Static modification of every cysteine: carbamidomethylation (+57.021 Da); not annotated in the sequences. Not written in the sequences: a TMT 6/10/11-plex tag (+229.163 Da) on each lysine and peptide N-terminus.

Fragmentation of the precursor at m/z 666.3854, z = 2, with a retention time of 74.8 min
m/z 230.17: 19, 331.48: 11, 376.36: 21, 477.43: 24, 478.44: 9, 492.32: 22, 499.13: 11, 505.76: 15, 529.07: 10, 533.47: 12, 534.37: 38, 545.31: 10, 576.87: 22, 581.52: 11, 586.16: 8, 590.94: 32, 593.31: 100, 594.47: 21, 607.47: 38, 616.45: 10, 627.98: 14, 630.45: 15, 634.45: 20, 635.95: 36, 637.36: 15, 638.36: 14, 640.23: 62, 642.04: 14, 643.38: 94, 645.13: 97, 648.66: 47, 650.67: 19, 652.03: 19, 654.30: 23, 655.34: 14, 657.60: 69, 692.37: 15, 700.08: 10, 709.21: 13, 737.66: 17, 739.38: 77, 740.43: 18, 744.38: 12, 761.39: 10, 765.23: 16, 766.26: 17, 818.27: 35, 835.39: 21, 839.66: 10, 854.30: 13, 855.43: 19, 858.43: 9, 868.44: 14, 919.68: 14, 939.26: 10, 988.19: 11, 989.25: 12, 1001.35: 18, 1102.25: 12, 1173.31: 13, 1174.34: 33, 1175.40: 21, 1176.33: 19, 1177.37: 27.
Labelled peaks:
* 376.36 = y1
* 477.43 = y2
* 593.31 = b3
* 594.47 = b3+i
* 640.23 = y3
* 657.60 = precursor-18^2
* 692.37 = b4
* 739.38 = y4
* 740.43 = y4+i
* 854.30 = y5
* 855.43 = b5
* 1001.35 = y6
Best hit: TFDVYTK (almost certain)
Molecular formula: C57[13C]8H100N10[15N]2O17; Theoretical neutral mass: 1330.7538 Da; Precursor mass error: +1.8 ppm; Explained intensity: 30%; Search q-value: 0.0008; From protein: Protein SCAI (SCAI, Q8N9R8); Observed mass: 1330.756 Da; Order taken from the database: none

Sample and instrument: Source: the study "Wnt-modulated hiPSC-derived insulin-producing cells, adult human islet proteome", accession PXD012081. Sampled organism(s): Homo sapiens. Digestion of the proteins employed trypsin. Instrument = Orbitrap Fusion; fragmentation = CID. Low-resolution MS/MS; allow 0.5 m/z on fragment masses.